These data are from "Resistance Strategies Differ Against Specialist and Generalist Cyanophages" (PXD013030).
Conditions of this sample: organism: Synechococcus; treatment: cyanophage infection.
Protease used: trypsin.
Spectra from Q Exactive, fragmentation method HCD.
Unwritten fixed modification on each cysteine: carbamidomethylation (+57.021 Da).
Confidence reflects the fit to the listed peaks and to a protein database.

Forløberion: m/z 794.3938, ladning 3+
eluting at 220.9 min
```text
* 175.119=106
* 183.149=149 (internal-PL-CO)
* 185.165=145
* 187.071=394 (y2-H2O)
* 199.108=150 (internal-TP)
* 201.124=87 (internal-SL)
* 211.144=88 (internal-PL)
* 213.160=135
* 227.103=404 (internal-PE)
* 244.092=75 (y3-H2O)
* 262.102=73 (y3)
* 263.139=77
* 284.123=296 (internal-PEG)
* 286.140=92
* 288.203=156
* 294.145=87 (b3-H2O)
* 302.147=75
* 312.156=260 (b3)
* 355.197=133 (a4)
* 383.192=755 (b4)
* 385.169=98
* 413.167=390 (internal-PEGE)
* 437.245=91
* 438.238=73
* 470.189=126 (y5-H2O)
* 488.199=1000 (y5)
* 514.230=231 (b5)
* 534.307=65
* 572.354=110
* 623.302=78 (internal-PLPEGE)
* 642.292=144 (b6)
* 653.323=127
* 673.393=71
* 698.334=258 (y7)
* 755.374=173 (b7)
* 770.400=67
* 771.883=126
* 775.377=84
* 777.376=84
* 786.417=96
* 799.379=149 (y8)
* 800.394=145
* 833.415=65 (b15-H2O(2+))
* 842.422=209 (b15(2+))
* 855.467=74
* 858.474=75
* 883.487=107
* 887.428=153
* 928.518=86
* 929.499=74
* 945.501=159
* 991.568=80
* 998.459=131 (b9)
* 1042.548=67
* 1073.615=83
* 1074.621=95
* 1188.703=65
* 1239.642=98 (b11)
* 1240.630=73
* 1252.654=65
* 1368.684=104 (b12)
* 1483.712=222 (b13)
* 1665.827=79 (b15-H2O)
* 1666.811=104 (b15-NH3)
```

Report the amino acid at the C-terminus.
G, glycine.

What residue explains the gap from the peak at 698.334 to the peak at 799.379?
The spacing comes out at 101.045. That corresponds to threonine (T), residue mass 101.048.

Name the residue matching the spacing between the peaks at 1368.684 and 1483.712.
gap=115.028; residue=aspartate (D); residue mass=115.027

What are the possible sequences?
* [Gln->pyro-Glu]-QSLAMQLNEKLEDVTPLPEGEG: 99%

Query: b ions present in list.
b3, b4, b5, b6, b7, b9, b11, b12, b13 and b15.

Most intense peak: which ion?
Peak at m/z 488.199, assigned y5: the last 5 residues (PEGEG), charge 1+.

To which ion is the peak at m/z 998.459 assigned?
Ion b9 is the peak at m/z 998.459: the first 9 residues (QSLAMQLNE), charge 1+.

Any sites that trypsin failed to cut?
The sequence shows 1: after K10.